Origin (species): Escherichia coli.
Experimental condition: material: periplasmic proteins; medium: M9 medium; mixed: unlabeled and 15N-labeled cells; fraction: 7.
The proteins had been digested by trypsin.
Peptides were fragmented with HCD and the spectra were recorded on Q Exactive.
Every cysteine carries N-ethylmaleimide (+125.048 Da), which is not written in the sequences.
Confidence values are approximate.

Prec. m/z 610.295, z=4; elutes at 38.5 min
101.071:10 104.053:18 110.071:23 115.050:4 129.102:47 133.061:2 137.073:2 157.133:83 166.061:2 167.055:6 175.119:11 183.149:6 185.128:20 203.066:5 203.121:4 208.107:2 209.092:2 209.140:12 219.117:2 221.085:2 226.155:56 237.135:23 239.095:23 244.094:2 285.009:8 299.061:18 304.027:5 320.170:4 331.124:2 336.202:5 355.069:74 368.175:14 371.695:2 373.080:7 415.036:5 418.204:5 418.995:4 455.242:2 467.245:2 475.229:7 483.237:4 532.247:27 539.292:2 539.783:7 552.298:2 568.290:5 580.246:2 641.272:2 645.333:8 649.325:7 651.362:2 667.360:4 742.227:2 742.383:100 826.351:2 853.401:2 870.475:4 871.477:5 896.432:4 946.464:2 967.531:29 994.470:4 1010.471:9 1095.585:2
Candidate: ALM[+15.9949]VHVGGDNMSDQPKPLGGGGER
Match probability: 0.95
Competing matches: n/a
Mods: oxidation on M3 | Formula: C100H164N32O35S2 | Calculated mass: 2437.1478 Da | Explained intensity: 66% | Cleavages seen: 15 of 23 | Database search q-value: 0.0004 | Order not shown by the fragments: A1-L2, M3-H5, G7-D9, S12-D13, G21-E23
Fragment annotation: {"immonium Q": 101.07, "immonium M": 104.05, "immonium H": 110.07, "internal GG": 115.05, "a2": 157.13, "y1": 175.12, "b2": 185.13, "internal SD": 203.07, "internal VH-CO": 209.14, "internal PK": 226.16, "internal VH": 237.14, "internal DQ": 244.09, "internal SDQ": 331.12, "internal VHV": 336.20, "y8(2+)": 371.70, "y4": 418.20, "y5": 475.23, "internal M[+15.9949]VHV": 483.24, "y6": 532.25, "y11-H2O(2+)": 539.29, "y11-NH3(2+)": 539.78, "b5": 568.29, "y7": 645.33, "y13(2+)": 649.33, "b6": 667.36, "y8": 742.38, "y9": 870.48, "y9+i": 871.48, "b9": 896.43, "y10": 967.53, "b10": 1010.47, "y11": 1095.59}